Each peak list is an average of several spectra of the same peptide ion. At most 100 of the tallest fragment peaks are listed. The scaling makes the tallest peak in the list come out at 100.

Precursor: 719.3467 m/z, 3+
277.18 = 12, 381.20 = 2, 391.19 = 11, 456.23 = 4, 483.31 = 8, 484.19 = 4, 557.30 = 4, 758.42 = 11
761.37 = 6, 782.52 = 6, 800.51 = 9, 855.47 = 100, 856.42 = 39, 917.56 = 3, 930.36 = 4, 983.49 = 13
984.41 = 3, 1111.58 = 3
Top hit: GTVSTESGVLNQQPYGFN(deam)TR - good, 90%
Source protein: Peroxiredoxin OsmC (osmC, P0C0L2) | Taxon: Escherichia coli
Fragment ions: y3 391.19, b6-18 557.30, y6 758.42, y14-18^2 782.52, b9-18 800.51, y7 855.47, y7 isotope 856.42, y8 983.49, y8 isotope 984.41, y9 1111.58

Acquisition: Organism of origin: Escherichia coli. How were the ions fragmented? By HCD. Low-resolution MS/MS; allow 0.5 m/z on fragment masses.